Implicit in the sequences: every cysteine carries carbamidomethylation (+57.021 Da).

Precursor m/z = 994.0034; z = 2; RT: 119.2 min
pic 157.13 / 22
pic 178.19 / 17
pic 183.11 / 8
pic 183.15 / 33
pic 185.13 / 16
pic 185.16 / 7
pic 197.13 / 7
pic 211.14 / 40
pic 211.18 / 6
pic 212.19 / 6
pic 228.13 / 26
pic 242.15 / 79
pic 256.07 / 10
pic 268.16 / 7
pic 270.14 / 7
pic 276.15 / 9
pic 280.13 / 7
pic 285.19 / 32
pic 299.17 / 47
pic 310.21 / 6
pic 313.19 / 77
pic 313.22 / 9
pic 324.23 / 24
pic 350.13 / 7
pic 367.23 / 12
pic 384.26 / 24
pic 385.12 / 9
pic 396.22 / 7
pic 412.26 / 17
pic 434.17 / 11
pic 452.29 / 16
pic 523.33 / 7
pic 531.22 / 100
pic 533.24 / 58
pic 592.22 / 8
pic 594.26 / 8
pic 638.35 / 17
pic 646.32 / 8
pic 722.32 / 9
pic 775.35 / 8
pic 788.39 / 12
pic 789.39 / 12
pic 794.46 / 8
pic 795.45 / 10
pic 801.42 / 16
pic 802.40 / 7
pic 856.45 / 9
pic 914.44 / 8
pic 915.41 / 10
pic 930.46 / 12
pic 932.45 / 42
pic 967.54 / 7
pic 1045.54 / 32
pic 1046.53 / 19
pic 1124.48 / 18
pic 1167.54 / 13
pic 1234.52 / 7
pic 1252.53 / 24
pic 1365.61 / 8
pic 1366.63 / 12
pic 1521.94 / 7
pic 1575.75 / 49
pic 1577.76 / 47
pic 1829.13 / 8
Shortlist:
#1 AIGAVPLIQGE[-18.0106]YM[+15.9949]IPCEK: strong, 85%
PTMs: dehydration on E11 and oxidation on M13
Precursor mass error: -1.6 ppm
Matched intensity: 48%
Backbone bonds with an ion: 10 of 17
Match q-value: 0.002
From protein: Cathepsin D (CTSD, P07339)
Location: 314-331
Precursor neutral mass: 1985.992 Da
Labelled peaks:
242.15: b3
313.19: b4
533.24: y4
1575.75: y13
299.17: int. IQG
285.19: a4
228.13: int. GAV
384.26: a5
324.23: int. PLI
1252.53: y10
157.13: a2
1124.48: y9
412.26: b5
452.29: int. PLIQ
185.13: b2
1366.63: y11 iso1
276.15: y2
1365.61: y11
646.32: y5
775.35: y6-H2O
268.16: int. AVP
1234.52: y10-H2O
310.21: int. VPL

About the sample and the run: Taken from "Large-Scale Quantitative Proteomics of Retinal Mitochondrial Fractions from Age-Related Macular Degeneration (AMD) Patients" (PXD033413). Taxonomy: Homo sapiens. The sample: material: retinal pigment epithelium, organelle-enriched fraction; clinical group: early AMD (Minnesota Grading System stage 2). Cleaved with trypsin. Analysis was carried out on Orbitrap Fusion Lumos.